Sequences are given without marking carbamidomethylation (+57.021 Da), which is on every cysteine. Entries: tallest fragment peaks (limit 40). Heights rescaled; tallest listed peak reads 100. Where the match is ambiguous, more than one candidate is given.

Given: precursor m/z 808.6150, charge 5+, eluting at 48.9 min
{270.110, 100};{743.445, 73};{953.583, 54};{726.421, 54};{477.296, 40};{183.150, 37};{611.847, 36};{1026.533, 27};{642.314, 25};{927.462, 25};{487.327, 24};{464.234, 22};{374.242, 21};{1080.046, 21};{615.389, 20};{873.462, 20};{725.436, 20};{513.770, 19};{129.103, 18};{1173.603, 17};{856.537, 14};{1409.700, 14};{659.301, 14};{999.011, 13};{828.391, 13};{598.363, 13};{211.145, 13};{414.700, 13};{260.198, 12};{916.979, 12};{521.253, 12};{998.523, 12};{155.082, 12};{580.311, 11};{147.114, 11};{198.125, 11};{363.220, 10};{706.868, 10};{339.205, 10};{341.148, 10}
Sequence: GYRQHWVVFKETTLSYYKSQDEAPGDPIQQLNLK (confidence 99%)
Mods: none
Formula: C184H276N48O55
Matched intensity: 89%
Backbone bonds with an ion: 18 of 33
Neutral mass: 4038.039 Da
Residues the ladder does not order: G1-H5, K10-L14, K18-A23, P24-D26
What each peak is: 129.103 y1-H2O, 147.114 y1, 155.082 internal-PG, 183.150 internal-PI-CO, 211.145 internal-PI, 260.198 y2, 270.110 internal-PGD, 339.205 internal-PIQ, 341.148 internal-APGD, 374.242 y3, 414.700 b6++, 464.234 b7++, 477.296 y8++, 487.327 y4, 513.770 b8++, 598.363 y5-NH3, 611.847 y11++, 615.389 y5, 642.314 b5, 706.868 b11-H2O++, 726.421 y6-NH3, 743.445 y6, 828.391 b6, 856.537 y7, 873.462 b14++, 916.979 b15++, 927.462 b7, 953.583 y8, 998.523 b16++, 1026.533 b8, 1080.046 b17++, 1173.603 b9

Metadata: Sampled organism(s): Homo sapiens. Cleaved with trypsin. Fragmentation type: HCD.